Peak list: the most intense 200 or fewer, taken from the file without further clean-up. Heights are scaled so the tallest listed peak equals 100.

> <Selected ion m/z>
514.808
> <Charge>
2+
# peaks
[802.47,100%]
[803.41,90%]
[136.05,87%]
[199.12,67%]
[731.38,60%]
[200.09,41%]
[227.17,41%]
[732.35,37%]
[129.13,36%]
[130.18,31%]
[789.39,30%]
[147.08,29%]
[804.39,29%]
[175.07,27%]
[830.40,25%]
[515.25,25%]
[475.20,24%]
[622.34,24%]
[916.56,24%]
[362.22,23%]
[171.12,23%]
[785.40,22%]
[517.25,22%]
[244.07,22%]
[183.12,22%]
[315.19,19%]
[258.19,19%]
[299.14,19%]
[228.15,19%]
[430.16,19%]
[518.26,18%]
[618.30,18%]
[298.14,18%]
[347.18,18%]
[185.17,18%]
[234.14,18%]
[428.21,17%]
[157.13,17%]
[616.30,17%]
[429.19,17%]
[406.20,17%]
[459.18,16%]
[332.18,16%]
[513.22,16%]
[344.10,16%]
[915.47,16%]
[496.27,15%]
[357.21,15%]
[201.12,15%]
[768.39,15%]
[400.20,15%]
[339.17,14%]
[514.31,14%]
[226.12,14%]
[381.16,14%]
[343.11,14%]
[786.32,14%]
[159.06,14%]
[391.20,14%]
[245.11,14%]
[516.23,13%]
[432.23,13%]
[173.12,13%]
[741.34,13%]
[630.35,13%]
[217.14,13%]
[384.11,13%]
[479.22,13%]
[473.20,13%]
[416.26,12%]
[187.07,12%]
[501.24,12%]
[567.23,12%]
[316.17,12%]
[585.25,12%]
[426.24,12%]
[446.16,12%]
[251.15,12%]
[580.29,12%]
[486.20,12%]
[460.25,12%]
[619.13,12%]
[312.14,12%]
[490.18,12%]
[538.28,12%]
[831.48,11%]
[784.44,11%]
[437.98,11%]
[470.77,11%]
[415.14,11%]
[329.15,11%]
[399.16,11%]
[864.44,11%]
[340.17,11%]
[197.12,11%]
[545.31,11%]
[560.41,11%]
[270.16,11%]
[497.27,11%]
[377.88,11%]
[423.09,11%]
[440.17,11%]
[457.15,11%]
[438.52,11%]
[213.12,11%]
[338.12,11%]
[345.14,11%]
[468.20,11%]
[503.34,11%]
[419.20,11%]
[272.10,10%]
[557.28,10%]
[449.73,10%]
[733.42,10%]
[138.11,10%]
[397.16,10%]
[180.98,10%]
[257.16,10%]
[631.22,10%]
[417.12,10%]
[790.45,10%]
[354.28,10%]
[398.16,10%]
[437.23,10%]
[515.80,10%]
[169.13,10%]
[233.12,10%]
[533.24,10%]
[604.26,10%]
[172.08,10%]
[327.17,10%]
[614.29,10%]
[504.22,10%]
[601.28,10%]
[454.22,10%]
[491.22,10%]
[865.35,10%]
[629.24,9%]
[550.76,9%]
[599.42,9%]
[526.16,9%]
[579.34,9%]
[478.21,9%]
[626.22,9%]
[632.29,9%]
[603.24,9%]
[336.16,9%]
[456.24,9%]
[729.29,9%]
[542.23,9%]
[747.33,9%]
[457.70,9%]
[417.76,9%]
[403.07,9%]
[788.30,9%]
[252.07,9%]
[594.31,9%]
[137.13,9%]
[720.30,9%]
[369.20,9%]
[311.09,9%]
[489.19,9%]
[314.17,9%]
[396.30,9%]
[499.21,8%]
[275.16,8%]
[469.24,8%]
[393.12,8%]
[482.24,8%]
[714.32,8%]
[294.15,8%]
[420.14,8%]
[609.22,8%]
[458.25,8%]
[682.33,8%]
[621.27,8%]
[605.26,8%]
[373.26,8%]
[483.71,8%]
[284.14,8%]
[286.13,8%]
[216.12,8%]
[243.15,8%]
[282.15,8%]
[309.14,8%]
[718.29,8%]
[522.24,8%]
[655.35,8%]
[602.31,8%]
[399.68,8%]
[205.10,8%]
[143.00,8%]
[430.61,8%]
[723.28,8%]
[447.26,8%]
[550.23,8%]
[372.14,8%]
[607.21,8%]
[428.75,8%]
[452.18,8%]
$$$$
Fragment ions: 802.47 is y7, 199.12 is a2, 731.38 is y6, 227.17 is b2, 175.07 is y1, 517.25 is y4, 298.14 is b3, 915.47 is y8, 630.35 is y5, 270.16 is a3
Call: ILATINVER
Certainty: 99%
Modified residues: none; Chemical formula: C45H81N13O14; Calculated mass: 1027.6026 Da; Matched intensity: 13%; Backbone bonds with an ion: 6 of 8; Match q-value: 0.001; Protein match: GTPase Era (era, Q110F4); Protein positions: 240-248; Order taken from the database: N6-E8

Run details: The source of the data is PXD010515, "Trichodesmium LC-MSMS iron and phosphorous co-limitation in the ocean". The sample originates from Trichodesmium erythraeum IMS101. Experimental condition: strain: IMS101. The peptides come from proteins digested with trypsin. The instrument in this experiment was Orbitrap Fusion. The fragment scans are low resolution (about ±0.5 m/z).